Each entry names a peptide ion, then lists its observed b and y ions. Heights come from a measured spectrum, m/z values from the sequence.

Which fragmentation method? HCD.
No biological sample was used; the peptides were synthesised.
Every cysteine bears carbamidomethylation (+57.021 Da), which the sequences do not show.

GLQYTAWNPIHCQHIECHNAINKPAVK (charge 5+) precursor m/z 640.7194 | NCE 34
147.113 | 38.9 [y1]
171.113 | 62.1 [b2]
246.181 | 23.3 [y2]
299.171 | 44.2 [b3]
317.218 | 6.9 [y3]
414.271 | 100.0 [y4]
462.235 | 8.8 [b4]
477.790 | 2.7 [y9++]
542.366 | 12.3 [y5]
546.320 | 8.0 [y10++]
626.335 | 16.2 [y11++]
656.409 | 34.3 [y6]
686.004 | 38.5 [y17+++]
690.856 | 10.4 [y12++]
723.698 | 8.8 [y18+++]
749.339 | 14.8 [b18+++]
756.049 | 55.9 [y19+++]
769.493 | 24.8 [y7]
794.064 | 21.9 [y20+++]
815.928 | 10.8 [y14++]
856.090 | 10.6 [y21+++]
879.769 | 6.8 [y22+++]
913.452 | 9.9 [y23+++]
954.573 | 18.9 [y9]
959.972 | 15.5 [y16++]
1028.502 | 22.4 [y17++]
1133.570 | 13.3 [y19++]
1380.705 | 6.5 [y12]

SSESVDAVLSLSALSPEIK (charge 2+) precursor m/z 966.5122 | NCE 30
147.113 | 13.7 [y1]
175.071 | 6.8 [b2]
260.197 | 18.2 [y2]
391.146 | 16.8 [b4]
486.292 | 100.0 [y4]
573.324 | 40.3 [y5]
605.241 | 10.1 [b6]
676.278 | 18.0 [b7]
757.445 | 20.7 [y7]
844.477 | 37.2 [y8]
957.562 | 26.6 [y9]
1044.594 | 52.2 [y10]
1157.678 | 62.4 [y11]
1256.746 | 22.8 [y12]
1327.783 | 11.1 [y13]
1442.810 | 28.2 [y14]
1541.879 | 9.6 [y15]

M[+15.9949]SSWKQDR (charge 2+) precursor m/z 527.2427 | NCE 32
175.119 | 100.0 [y1]
235.075 | 50.8 [b2]
366.693 | 16.1 [y5++]
410.209 | 44.2 [y6++]
418.204 | 54.5 [y3]
453.725 | 32.8 [y7++]
546.299 | 70.3 [y4]
732.379 | 64.7 [y5]
819.411 | 64.7 [y6]
879.367 | 16.1 [b7]

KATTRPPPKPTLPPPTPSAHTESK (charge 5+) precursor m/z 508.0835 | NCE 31
147.113 | 7.2 [y1]
200.139 | 3.2 [b2]
234.145 | 21.0 [y2]
279.672 | 1.9 [b5++]
301.151 | 6.2 [y5++]
301.187 | 1.8 [b3]
328.198 | 1.6 [b6++]
336.669 | 1.8 [y6++]
352.177 | 1.7 [y10+++]
358.885 | 2.5 [b10+++]
363.187 | 2.2 [y3]
376.724 | 2.7 [b7++]
384.528 | 24.4 [y11+++]
392.568 | 2.5 [b11+++]
416.879 | 69.6 [y12+++]
425.251 | 8.9 [b8++]
428.712 | 40.3 [y8++]
430.263 | 29.3 [b12+++]
462.614 | 21.3 [b13+++]
464.235 | 14.1 [y4]
479.235 | 6.0 [y9++]
489.298 | 13.6 [b9++]
494.965 | 12.8 [b14+++]
527.762 | 22.2 [y10++]
537.825 | 6.4 [b10++]
558.336 | 19.0 [b5]
560.998 | 5.6 [b16+++]
576.288 | 100.0 [y11++]
588.348 | 6.2 [b11++]
601.294 | 8.9 [y5]
624.815 | 53.0 [y12++]
644.890 | 20.5 [b12++]
672.331 | 6.3 [y6]
693.417 | 3.2 [b13++]
759.363 | 7.1 [y7]
849.494 | 3.2 [b8]
856.416 | 28.8 [y8]
957.464 | 3.6 [y9]
977.589 | 2.5 [b9]
1054.516 | 7.2 [y10]
1151.569 | 2.8 [y11]

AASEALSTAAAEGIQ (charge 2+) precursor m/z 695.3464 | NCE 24
143.081 | 1.9 [b2]
147.076 | 100.0 [y1]
230.114 | 3.5 [b3]
260.160 | 8.5 [y2]
317.182 | 9.9 [y3]
359.156 | 3.8 [b4]
430.193 | 8.6 [b5]
446.225 | 12.5 [y4]
517.262 | 13.2 [y5]
543.277 | 14.9 [b6]
588.299 | 12.2 [y6]
630.309 | 4.9 [b7]
659.336 | 8.4 [y7]
731.357 | 4.1 [b8]
760.384 | 5.6 [y8]
802.394 | 7.6 [b9]
847.416 | 12.1 [y9]
873.431 | 10.5 [b10]
944.468 | 6.7 [b11]
960.500 | 4.3 [y10]
1073.511 | 7.2 [b12]
1130.532 | 19.2 [b13]
1243.616 | 11.1 [b14]

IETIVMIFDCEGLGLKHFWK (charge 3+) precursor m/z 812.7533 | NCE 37
147.113 | 29.6 [y1]
243.134 | 100.0 [b2]
333.192 | 34.8 [y2]
344.182 | 63.9 [b3]
480.261 | 18.6 [y3]
617.319 | 29.7 [y4]
915.520 | 31.2 [y7]
1085.625 | 23.1 [y9]
1374.699 | 17.3 [y11]
1636.794 | 30.2 [y13]

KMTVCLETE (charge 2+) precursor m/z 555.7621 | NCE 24
148.060 | 64.5 [y1]
249.108 | 100.0 [y2]
260.143 | 4.3 [b2]
310.648 | 2.6 [b5++]
361.190 | 6.1 [b3]
367.190 | 1.6 [b6++]
378.151 | 8.2 [y3]
431.712 | 8.0 [b7++]
460.259 | 23.0 [b4]
482.236 | 16.1 [b8++]
491.235 | 5.0 [y4]
620.289 | 15.1 [b5]
651.265 | 12.4 [y5]
733.374 | 23.5 [b6]
750.334 | 2.2 [y6]
851.382 | 1.1 [y7]
862.416 | 70.6 [b7]
963.464 | 26.9 [b8]

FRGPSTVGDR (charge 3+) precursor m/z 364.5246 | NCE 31
175.119 | 41.7 [y1]
181.103 | 0.9 [b3++]
223.622 | 1.9 [y4++]
273.145 | 0.6 [b5++]
290.146 | 4.1 [y2]
304.177 | 7.7 [b2]
347.167 | 100.0 [y3]
361.198 | 19.7 [b3]
446.236 | 37.0 [y4]
458.251 | 1.1 [b4]
472.749 | 0.7 [y9++]
545.283 | 11.2 [b5]
547.283 | 9.2 [y5]
634.315 | 4.5 [y6]
646.331 | 17.3 [b6]

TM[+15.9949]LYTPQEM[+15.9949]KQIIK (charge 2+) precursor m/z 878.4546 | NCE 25
147.113 | 7.9 [y1]
249.090 | 33.4 [b2]
260.197 | 16.0 [y2]
362.174 | 35.4 [b3]
525.238 | 11.6 [b4]
626.285 | 30.9 [b5]
697.871 | 13.4 [y11++]
754.413 | 30.0 [y12++]
805.402 | 11.7 [b13++]
1130.624 | 100.0 [y9]
1231.672 | 45.9 [y10]